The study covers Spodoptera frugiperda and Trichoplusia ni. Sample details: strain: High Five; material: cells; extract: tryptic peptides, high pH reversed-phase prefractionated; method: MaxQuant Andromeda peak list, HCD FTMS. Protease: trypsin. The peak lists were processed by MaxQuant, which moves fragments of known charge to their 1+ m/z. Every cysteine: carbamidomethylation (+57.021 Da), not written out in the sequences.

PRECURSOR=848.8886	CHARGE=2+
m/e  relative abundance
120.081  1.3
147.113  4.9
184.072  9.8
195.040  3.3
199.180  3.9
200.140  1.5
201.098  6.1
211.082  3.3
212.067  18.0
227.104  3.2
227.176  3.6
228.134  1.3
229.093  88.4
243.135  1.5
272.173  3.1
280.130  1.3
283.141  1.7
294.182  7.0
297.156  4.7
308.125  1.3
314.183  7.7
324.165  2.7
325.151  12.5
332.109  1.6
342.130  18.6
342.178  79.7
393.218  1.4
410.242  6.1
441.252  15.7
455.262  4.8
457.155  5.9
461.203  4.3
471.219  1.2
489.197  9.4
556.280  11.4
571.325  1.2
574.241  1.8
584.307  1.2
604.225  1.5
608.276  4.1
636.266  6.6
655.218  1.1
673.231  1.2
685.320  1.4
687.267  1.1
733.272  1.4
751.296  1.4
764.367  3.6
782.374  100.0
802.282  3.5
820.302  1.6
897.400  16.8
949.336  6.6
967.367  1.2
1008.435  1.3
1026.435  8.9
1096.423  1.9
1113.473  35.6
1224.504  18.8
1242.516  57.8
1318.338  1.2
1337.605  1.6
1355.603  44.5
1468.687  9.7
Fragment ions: y_1 = 147.11, y_2 = 294.18, y_3 = 441.25, y_4 = 556.28, y_5 = 685.32, y_6 = 782.37, y_7 = 897.40, y_8 = 1026.44, y_9 = 1113.47, y_10 = 1242.52, y_11 = 1355.60, y_12 = 1468.69, b_2 = 229.09, b_3 = 342.18, b_4 = 455.26, b_5 = 584.31, y_6-H2O = 764.37, y_8-H2O = 1008.44, y_10-H2O = 1224.50, b_2-H2O = 211.08, b_2-NH3 = 212.07, b_3-H2O = 324.17, b_3-NH3 = 325.15, a_2 = 201.10, a_3 = 314.18, LI-CO internal = 199.18, NL-CO internal = 200.14, PE internal = 227.10, LI internal = 227.18, NL internal = 228.13, IE internal = 243.14, SED internal = 332.11, EDP internal = 342.13, DPED internal = 457.16, PEDF internal = 489.20, PEDFF internal = 636.27, imm(F) = 120.08
Top candidate: NNLIESEDPEDFFK (high, 99%)
Mods: none
Formula: C75H109N17O28
Error: -0.1 ppm
Matched intensity: 90%
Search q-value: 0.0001
Source protein: Uncharacterized protein LOC113505135 (LOC113505135, A0A7E5WSA1)
Position in protein: 331-344
Species: Trichoplusia ni
Measured neutral mass: 1695.763 Da
Residues whose order the peaks leave open: none